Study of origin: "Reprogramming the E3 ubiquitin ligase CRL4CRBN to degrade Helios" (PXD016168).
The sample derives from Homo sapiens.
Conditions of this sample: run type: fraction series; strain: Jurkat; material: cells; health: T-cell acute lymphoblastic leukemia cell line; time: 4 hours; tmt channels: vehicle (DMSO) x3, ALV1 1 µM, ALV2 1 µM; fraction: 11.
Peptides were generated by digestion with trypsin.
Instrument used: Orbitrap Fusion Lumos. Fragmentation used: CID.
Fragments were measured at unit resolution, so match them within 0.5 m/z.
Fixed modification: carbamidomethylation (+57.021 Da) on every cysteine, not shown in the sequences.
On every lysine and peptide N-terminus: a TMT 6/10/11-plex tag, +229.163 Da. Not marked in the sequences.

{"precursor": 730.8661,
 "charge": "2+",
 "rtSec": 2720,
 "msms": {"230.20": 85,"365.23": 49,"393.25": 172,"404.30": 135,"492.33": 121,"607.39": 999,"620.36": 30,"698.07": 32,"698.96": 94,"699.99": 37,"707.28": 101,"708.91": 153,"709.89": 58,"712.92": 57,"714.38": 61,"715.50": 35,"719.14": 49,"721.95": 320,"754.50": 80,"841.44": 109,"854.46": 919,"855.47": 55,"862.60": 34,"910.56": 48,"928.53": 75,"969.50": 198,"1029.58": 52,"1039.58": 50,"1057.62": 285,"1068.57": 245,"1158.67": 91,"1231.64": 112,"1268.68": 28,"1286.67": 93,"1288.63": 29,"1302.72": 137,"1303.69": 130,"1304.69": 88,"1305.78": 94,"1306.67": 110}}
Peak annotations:
365.23,a1
393.25,b1
404.30,y3
492.33,b2
607.39,b3
620.36,y5
707.28,y6
721.95,p-H2O 2+
754.50,b4
841.44,b5
854.46,y7
855.47,y7 13C
910.56,b6-H2O
928.53,b6
969.50,y8
1029.58,a7
1039.58,b7-H2O
1057.62,b7
1068.57,y9
1158.67,b8
1268.68,b9-H2O
1286.67,b9
Best hit: YVDFSSETQR
Reliability: 99%
Could also be: none found
Modified residues: only the fixed ones; Molecular formula: C61[13C]4H98N15[15N]O22; Error: +2.1 ppm; Intensity explained: 75%; From protein: RNA-binding region-containing protein 3 (RNPC3, Q96LT9)